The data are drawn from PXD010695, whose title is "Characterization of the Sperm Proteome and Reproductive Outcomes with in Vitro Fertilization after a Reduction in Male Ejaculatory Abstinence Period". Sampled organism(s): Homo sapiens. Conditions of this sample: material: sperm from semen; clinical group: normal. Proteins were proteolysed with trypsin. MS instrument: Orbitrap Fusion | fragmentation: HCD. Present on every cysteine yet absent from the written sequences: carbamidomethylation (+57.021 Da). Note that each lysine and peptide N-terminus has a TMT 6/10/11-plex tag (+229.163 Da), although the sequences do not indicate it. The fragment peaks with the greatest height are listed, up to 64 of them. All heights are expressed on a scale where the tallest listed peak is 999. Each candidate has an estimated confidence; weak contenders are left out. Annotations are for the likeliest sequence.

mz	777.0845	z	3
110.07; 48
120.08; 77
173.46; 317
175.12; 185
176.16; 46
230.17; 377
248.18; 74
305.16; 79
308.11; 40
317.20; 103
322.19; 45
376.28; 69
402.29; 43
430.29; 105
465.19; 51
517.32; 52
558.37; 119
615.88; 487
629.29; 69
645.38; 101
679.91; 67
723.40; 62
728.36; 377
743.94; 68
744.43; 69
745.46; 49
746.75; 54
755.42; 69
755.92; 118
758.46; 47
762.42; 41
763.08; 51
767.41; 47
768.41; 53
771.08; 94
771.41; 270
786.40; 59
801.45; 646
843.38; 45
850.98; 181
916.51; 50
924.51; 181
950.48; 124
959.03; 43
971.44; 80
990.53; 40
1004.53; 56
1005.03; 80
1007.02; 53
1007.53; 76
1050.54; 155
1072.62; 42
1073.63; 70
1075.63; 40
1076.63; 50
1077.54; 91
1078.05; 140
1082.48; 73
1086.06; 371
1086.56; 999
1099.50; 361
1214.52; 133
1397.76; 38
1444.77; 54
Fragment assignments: y1 +R 175.12 | y2 +F 322.19 | y4 +FC 629.29 | y5 +V 728.36 | y6 +D 843.38 | y7 +Q 971.44 | y8 +Q 1099.50 | y9 +D 1214.52 | y10++ +K 786.40 | y13++ +SQL 950.48 | y14++ +I 1007.02 | b1 +S 317.20 | b2 +I 430.29 | b3 +S 517.32 | b4 +Q 645.38 | b5 +L 758.46 | b6++ +K 558.37 | b7++ +D 615.88 | b8++ +Q 679.91 | b9++ +Q 743.94 | b10++ +D 801.45 | b11++ +V 850.98 | b12++ +F 924.51 | b13++ +C 1004.53 | y2-NH3 305.16 | y3-NH3 465.19 | y8-NH3 1082.48 | a2 402.29 | precursor-H2O+++ 771.08 | precursor-NH3+++ 771.41 | int. FC 308.11 | immonium F 120.08 | intact tag 230.17 | b9++ isotope 744.43 | b13++ isotope 1005.03 | y14++ isotope 1007.53
Potential peptides:
- SISQLKDQQDVFCFR: almost certain
Mods: only the fixed ones; Formula: C97[13C]8H167N25[15N]2O30S; Share of listed intensity explained: 61%; Bonds covered: 14 of 14; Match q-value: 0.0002; Species: Homo sapiens; Measured neutral mass: 2328.232 Da; Stretches of unproven order: none